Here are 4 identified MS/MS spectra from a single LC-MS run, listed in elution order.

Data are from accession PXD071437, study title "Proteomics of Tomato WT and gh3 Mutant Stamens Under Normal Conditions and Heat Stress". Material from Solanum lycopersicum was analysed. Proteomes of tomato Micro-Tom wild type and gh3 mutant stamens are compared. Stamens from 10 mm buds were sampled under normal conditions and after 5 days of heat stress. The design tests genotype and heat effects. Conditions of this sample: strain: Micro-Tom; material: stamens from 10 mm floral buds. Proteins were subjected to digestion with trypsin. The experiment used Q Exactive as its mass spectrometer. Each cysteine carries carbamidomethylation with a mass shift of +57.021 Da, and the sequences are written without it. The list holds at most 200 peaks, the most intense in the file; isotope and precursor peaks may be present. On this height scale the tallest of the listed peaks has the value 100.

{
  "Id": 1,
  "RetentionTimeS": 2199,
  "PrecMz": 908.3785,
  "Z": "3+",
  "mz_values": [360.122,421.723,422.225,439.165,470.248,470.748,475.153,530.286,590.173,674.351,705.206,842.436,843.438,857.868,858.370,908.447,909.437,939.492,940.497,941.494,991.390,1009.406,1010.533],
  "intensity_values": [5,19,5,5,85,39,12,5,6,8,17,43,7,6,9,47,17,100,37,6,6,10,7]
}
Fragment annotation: int. PM[Oxidation]D = 360.12; y10^2 = 421.72; y10^2 iso1 = 422.23; b3 = 439.17; y11^2 = 470.25; y11^2 iso1 = 470.75; int. PM[Oxidation]DD = 475.15; int. PM[Oxidation]DDD = 590.17; y8 = 674.35; int. PM[Oxidation]DDDD = 705.21; y10 = 842.44; y10 iso1 = 843.44; y18^2 = 857.87; y18^2 iso1 = 858.37; y11 = 939.49; y11 iso1 = 940.50; y11 iso2 = 941.49; b11-18 = 991.39; b11 = 1009.41; y12 = 1010.53
Match: M[Oxidation]YQGAGGEAGAPM[Oxidation]DDDDAPPAGSTGAGPK - 90%
Molecular formula: C110H167N31O46S2; Precursor mass error: +0.5 ppm; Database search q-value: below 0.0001; Observed mass: 2722.114 Da; Order taken from the database: M1-Q3, G4-A11, P12-D17, P20-A21, G22-K29

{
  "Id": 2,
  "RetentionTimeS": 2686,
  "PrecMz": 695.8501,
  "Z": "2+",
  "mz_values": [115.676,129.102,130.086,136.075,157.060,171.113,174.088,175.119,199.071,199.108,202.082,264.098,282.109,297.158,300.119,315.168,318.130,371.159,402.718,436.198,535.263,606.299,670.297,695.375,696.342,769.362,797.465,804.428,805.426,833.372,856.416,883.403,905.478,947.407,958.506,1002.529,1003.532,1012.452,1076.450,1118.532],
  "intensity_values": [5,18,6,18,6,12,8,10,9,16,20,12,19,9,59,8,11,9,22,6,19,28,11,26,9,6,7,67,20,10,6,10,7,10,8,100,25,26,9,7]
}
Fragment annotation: y1-18 = 129.10; y1-17 = 130.09; int. PT-28 = 171.11; b2-18 = 199.07; int. PT = 199.11; b3-18 = 300.12; b3 = 318.13; b4-18 = 371.16; y7^2 = 402.72; y7 = 804.43; y7 iso1 = 805.43; y8 = 905.48; y9 = 1002.53; y9 iso1 = 1003.53
Match: ESTAPTPSMTQIK - 90%
Molecular formula: C58H99N15O22S; Precursor mass error: +3.4 ppm; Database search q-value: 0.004; Observed mass: 1389.686 Da; Order taken from the database: E1-T3, P7-K13
Probable co-eluting peptide: NSLENYAYNM[Oxidation]R (2+, m/z 695.80): y1 = 175.12; b2 = 202.08; b3 = 315.17; y3 = 436.20; y5 = 670.30; y7 = 947.41; y8 = 1076.45

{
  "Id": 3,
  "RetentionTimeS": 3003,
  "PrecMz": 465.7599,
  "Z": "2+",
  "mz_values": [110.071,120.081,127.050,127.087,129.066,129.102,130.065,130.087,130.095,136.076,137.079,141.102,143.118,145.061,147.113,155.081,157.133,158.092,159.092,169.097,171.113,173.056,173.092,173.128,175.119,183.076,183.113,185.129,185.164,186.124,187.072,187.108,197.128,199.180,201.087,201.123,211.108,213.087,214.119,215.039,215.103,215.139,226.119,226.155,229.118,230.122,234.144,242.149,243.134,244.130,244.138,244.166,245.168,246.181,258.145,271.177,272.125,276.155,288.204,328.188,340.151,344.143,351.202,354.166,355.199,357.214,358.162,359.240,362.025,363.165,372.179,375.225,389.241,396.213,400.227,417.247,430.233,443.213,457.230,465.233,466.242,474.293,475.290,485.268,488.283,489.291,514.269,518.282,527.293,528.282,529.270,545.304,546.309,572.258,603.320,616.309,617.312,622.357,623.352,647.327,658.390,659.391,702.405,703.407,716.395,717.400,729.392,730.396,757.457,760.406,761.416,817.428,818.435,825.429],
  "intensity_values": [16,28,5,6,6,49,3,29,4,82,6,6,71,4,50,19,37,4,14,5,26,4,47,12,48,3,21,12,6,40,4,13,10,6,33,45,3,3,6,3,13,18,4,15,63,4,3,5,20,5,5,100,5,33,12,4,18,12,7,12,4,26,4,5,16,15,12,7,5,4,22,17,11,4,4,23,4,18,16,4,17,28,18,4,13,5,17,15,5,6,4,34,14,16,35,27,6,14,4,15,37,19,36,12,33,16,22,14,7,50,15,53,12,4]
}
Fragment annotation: y1-18 = 129.10; y1-17 = 130.09; y1 = 147.11; a2 = 201.12; b2-18 = 211.11; b2 = 229.12; b2 iso1 = 230.12; y2 = 246.18; b3 = 328.19; int. EVE-18 = 340.15; int. DVE = 344.14; y3-18 = 357.21; int. EVE = 358.16; y3 = 375.23; int. DVEV = 443.21; b4 = 457.23; y4 = 474.29; y6 = 702.41; y6 iso1 = 703.41; y7 = 817.43; y7 iso1 = 818.44
Match: IDVEVEVK - 98%
Molecular formula: C41H71N9O15; Precursor mass error: -1.8 ppm; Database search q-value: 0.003; Observed mass: 929.505 Da; Order taken from the database: none

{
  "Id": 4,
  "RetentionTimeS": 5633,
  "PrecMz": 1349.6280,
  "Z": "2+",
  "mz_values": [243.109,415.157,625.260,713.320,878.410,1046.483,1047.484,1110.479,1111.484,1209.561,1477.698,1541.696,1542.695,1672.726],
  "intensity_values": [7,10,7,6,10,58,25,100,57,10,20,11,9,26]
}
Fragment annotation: b2 = 243.11; b4 = 415.16; b6-17 = 625.26; b7 = 713.32; y9-64 = 1046.48; y9-64 iso1 = 1047.48; y9 = 1110.48; y9 iso1 = 1111.48; y13-64 = 1477.70; y13 = 1541.70; y13 iso1 = 1542.70; y14 = 1672.73
Match: NQGDINASLLMGFQVPQAEM[Oxidation]DEFK - 90%
Molecular formula: C116H180N30O40S2; Precursor mass error: -0.0 ppm; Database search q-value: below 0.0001; Observed mass: 2697.241 Da; Order taken from the database: N1-Q2, G3-D4, I5-A7, S8-L10, G12-V15, P16-K24